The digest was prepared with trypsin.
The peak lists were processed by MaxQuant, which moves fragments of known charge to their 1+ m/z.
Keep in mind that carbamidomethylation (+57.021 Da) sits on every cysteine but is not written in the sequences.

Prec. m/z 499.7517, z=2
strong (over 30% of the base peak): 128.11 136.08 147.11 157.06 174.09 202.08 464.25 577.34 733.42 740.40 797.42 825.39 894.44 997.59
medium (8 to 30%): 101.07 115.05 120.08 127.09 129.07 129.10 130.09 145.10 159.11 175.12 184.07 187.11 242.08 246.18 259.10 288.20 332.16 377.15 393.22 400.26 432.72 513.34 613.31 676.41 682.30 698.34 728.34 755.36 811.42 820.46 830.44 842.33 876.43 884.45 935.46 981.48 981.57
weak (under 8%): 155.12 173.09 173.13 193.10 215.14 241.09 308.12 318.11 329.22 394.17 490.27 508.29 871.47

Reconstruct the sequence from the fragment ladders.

The neutral mass calculated from the precursor m/z 499.7517 and charge 2+ is 997.489 Da.

Beginning at water plus a proton (19.018), read the y ions from the C-terminus:
y1 147.11: +128.09 = K
y2 246.18: +99.07 = V
y3 393.22: +147.04 = M(+15.99)
y4 464.25: +71.03 = A
y5 577.34: +113.09 = L/I
y6 740.40: +163.06 = Y
y7 797.42: +57.02 = G
y8 884.45: +87.03 = S
Mass difference, last y ion to MH+: 114.05 = N

Stepping through the b ions from the N-terminus, beginning from a proton (1.007):
b2 202.08: +201.07 = possibly N + S (order not shown)
b3 259.10: +57.02 = G

Matched peptide: NSGYLAM(ox)VK. Calculated mass: 997.490 Da. These steps cannot tell L from I.

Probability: 0.99
Identified fragments:
- y_5+, 577.34
- y_4+, 464.25
- b_2+, 202.08
- y_7+, 797.42
- a_2+, 174.09
- Imm-Y, 136.08
- y_7-CH4SO+, 733.42
- y_6+, 740.40
- y_1+, 147.11
- y_5-CH4SO+, 513.34
- y_1-H2O+, 129.10
- b_3+, 259.10
- y_8+, 884.45
- y_3+, 393.22
- y_4-CH4SO+, 400.26
- y_6-CH4SO+, 676.41
- y_1-NH3+, 130.09
- y_2+, 246.18
- b_2-H2O+, 184.07
- y_8-CH4SO+, 820.46
- b_3-NH3+, 242.08
- int LAM(ox), 332.16
- b_3-H2O+, 241.09
- int SGY, 308.12
- y_3-CH4SO+, 329.22